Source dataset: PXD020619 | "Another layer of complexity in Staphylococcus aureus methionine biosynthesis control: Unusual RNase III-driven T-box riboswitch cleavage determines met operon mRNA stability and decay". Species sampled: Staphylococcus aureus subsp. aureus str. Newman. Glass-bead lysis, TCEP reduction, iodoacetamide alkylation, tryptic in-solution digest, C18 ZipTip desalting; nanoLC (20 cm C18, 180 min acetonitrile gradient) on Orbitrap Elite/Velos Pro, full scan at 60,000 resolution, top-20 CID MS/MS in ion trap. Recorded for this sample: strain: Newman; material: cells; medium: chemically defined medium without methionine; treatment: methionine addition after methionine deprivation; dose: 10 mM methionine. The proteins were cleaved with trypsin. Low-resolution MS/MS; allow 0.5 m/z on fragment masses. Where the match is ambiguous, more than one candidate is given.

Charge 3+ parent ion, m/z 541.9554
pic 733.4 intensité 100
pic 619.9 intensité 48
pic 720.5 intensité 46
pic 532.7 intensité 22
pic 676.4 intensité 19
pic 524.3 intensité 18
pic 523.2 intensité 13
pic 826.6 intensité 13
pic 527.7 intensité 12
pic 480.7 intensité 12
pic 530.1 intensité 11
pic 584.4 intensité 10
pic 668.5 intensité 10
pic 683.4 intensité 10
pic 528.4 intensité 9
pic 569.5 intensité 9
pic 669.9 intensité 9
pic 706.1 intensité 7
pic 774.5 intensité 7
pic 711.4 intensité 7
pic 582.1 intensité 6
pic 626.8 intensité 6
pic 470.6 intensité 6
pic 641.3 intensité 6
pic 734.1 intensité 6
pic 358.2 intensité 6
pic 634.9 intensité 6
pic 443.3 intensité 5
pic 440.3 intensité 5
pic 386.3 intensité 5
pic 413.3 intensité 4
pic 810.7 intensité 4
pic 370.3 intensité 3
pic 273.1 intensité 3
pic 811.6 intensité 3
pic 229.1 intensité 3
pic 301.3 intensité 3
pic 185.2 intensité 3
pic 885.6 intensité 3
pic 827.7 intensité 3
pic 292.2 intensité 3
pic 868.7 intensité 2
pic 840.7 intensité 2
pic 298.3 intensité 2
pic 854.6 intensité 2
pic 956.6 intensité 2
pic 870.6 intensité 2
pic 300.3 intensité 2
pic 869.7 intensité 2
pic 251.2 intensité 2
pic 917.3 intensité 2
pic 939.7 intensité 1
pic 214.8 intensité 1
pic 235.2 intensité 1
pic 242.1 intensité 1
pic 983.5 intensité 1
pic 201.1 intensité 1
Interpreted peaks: 720.5 y14^2 | 668.5 y6 | 528.4 b11^2 | 569.5 y5 | 669.9 b14-H2O^2 | 443.3 b9^2 | 440.3 y4 | 413.3 b4 | 185.2 b2 | 885.6 b9 | 868.7 y8 | 956.6 b10 | 869.7 y8 iso1 | 939.7 y9
Interpretation: ALPMNTGAEAVETALK[Label:13C(6)15N(2)]
How sure: 99%
Molecular formula: C63[13C]6H118N16[15N]2O24S
Precursor error: +0.9 ppm
Share of listed intensity explained: 22%
Bonds covered: 8 of 15
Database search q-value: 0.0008
Species: Staphylococcus aureus
Order not shown by the fragments: A1-L2, P3-M4, N5-G7, T13-K16